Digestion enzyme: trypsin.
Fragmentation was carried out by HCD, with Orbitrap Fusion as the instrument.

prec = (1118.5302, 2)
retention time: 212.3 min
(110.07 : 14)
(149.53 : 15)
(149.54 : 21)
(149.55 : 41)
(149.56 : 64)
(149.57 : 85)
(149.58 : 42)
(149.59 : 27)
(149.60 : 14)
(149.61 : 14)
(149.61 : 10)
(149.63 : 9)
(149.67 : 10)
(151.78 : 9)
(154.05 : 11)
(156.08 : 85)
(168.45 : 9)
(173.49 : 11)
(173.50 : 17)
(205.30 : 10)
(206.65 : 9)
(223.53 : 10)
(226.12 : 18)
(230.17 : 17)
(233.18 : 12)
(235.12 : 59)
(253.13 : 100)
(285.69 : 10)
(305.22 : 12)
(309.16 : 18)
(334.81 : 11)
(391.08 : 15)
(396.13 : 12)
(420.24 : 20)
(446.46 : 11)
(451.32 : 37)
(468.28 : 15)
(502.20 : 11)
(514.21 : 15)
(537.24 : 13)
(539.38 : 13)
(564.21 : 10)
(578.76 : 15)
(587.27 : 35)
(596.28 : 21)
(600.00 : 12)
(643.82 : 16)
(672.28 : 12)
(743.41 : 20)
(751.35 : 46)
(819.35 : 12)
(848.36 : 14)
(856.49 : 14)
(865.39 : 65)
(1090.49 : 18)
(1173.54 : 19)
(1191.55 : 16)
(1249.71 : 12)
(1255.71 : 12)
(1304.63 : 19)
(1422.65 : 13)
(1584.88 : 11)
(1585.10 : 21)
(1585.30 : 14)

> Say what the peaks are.
156.08	y1
253.13	y2
514.21	y4
672.28	y6
819.35	y7
420.24	b1
751.35	b4
865.39	b5
1090.49	b7
1191.55	b8
1304.63	b9
235.12	y2-18
848.36	b5-17
1173.54	b8-18
110.07	immonium H
305.22	tag ion

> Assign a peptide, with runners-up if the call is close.
* [TMTpro]-DSEDNPQTLLFSATC[Carbamidomethyl]PH (confidence 99%)